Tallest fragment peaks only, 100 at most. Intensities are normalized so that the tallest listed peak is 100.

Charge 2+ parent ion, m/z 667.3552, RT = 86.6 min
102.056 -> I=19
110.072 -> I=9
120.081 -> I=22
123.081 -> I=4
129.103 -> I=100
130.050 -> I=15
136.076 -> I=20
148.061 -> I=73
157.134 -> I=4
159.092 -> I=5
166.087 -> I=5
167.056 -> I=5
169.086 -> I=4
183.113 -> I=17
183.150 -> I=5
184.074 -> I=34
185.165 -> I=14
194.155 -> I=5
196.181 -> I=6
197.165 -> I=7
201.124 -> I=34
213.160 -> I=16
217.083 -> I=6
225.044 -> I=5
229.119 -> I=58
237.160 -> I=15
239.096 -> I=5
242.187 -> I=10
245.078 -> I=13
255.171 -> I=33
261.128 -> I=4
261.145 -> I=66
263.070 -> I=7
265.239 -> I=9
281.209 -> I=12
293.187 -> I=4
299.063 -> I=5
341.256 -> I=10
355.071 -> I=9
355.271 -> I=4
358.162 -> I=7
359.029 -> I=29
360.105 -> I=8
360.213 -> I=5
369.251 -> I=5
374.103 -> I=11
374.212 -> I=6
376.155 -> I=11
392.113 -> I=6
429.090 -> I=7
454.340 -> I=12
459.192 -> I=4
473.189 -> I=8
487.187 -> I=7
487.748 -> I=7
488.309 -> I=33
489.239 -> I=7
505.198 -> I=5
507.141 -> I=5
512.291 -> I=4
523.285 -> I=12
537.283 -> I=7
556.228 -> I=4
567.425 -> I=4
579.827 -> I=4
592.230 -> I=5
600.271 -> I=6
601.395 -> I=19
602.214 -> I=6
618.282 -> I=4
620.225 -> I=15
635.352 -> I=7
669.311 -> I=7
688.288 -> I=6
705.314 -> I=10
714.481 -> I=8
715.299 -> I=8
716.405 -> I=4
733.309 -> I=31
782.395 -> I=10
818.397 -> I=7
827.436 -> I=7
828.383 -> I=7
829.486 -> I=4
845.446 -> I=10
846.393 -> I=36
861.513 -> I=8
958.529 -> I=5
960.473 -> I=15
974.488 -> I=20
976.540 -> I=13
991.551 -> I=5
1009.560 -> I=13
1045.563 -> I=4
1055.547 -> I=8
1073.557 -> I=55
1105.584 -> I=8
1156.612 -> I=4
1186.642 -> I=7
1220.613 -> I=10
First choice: LDEDM[Oxidation]LLKVLE
Confidence: secure
Modified residues: oxidation on M5 | Formula: C58H100N12O21S | Monoisotopic mass: 1332.6847 Da | Precursor error: +8.4 ppm | Intensity explained: 63% | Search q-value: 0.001 | Order not shown by the fragments: none
Ion assignments: y1 (148.061), y2 (261.145), y3 (360.213), y4 (488.309), y5 (601.395), y6 (714.481), y7 (861.513), y8 (976.540), y9 (1105.584), y10 (1220.613), b2 (229.119), b3 (358.162), b4 (473.189), b5 (620.225), b6 (733.309), b7 (846.393), b8 (974.488), b8^2 (487.748), b9 (1073.557), b9^2 (537.283), b10 (1186.642), y1-H2O (130.050), y8-H2O (958.529), y10-CH4SO (1156.612), b5-CH4SO (556.228), b5-H2O (602.214), b6-CH4SO (669.311), b6-H2O (715.299), b7-CH4SO (782.395), b7-H2O (828.383), b9-CH4SO (1009.560), b9-H2O (1055.547), a2 (201.124), a5 (592.230), a6 (705.314), a7 (818.397), a9 (1045.563), parent-CH4SO^2 (635.352), internal-VL-CO (185.165), internal-VL (213.160), internal-DE-CO (217.083), internal-LK (242.187), internal-DE (245.078), internal-M[Oxidation]L (261.128), internal-DM[Oxidation] (263.070), internal-LKV (341.256), internal-LLK (355.271), internal-DED (360.105), internal-EDM[Oxidation]-H2O (374.103), internal-M[Oxidation]LL (374.212), internal-DM[Oxidation]L (376.155), internal-EDM[Oxidation] (392.113), internal-LLKV (454.340), internal-DM[Oxidation]LL (489.239), internal-EDM[Oxidation]L (505.198), internal-DEDM[Oxidation] (507.141), immonium E (102.056)

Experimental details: The biological source of the sample is Mus musculus. The sample: material: brain; strain: C57BL/KS; genotype: Lepr db/+; health: lean control; time: age 15 weeks. A protease was not used on the sample before the peptides were measured. Fragment ions were generated by HCD.